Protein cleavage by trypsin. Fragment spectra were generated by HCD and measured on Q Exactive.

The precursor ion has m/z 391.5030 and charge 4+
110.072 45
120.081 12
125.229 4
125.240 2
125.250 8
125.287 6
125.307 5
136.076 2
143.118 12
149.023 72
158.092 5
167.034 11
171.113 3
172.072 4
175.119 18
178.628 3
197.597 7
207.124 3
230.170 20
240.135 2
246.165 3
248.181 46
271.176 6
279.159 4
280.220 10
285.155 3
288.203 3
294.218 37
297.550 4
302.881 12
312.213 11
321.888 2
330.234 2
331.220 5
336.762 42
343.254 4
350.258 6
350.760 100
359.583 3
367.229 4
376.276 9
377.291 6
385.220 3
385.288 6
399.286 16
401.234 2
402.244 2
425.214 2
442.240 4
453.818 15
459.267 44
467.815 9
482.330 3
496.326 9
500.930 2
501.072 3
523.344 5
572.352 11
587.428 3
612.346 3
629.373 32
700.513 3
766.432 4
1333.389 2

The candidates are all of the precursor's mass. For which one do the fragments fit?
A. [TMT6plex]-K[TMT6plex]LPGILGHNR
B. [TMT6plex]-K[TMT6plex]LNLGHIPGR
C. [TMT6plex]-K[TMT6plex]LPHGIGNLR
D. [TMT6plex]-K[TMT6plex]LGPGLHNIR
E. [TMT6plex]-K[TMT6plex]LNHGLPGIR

C

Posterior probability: 0.99
Peak identities:
- 110.072: Imm-H
- 143.118: int GI-CO
- 158.092: y1-NH3+
- 171.113: int GI
- 172.072: int GN
- 175.119: y1+
- 230.170: whole tag
- 271.176: y2-NH3+
- 285.155: int IGN
- 288.203: y2+
- 294.218: b1++
- 312.213: b4+++
- 331.220: b5+++
- 350.760: b2++
- 385.220: y3-NH3+
- 399.286: b3++
- 402.244: y3+
- 442.240: y4-NH3+
- 459.267: y4+
- 467.815: b4++
- 496.326: b5++
- 572.352: y5+
- 587.428: b1+
- 612.346: y6-NH3+
- 629.373: y6+
- 700.513: b2+
- 766.432: y7+